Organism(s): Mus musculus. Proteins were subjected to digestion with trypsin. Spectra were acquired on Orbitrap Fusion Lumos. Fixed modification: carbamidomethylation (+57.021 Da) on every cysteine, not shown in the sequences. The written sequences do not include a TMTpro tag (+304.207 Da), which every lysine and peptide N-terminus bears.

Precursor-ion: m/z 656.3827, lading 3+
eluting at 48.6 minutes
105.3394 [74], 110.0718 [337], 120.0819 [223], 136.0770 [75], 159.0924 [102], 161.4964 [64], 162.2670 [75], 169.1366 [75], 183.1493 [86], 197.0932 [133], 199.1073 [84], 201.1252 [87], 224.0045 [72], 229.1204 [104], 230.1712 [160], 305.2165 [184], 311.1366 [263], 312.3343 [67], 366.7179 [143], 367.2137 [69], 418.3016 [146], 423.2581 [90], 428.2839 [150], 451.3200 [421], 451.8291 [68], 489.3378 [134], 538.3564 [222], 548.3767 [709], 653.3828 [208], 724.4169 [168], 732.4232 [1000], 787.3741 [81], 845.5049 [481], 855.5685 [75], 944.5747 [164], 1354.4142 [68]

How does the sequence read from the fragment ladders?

The neutral mass calculated from the precursor m/z 656.3827 and charge 3+ is 1966.126 Da.

y series read C-terminus first; origin at water plus a proton (19.018):
y1 451.3200: +432.3022 = K(+304.21)
y2 538.3564: +87.0364 = S
y3 653.3828: +115.0264 = D
y4 724.4169: +71.0341 = A
Intact peptide (MH+) less the final y ion: 1242.72 = a gap of unknown composition

b series, read from the N-terminus, starting from a proton (1.007):
b1 418.3016: +417.2943 = L/I with the terminal +304.21
b2 489.3378: +71.0362 = A
b4 732.4232: +243.0854 = a gap that fits D + Q, or E + N, or G + W (order open)
b5 845.5049: +113.0817 = L/I
b6 944.5747: +99.0698 = V

The complement of y 724.4169 lies 299.15 from b 944.5747: a gap that fits L/I + W (order open)

From these steps alone: LA[gap 243.0854]LV[gap 299.15]ADSK. Read L as L or I.

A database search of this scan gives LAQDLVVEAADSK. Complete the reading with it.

243.0854 Da is QD, whose residues add up to 243.086.
299.15 Da is VEA, whose residues add up to 299.148.
Its calculated mass is 1966.123 Da, and the precursor gives 1966.126.

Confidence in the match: confident
Assigned peaks: 732.4232 is b4+, 845.5049 is b5+, 451.3200 is y1+, 538.3564 is y2+, 653.3828 is y3+, 305.2165 is tag ion, 724.4169 is y4+, 944.5747 is b6+, 418.3016 is b1+, 489.3378 is b2+, 229.1204 is internal DL, 201.1252 is internal DL-CO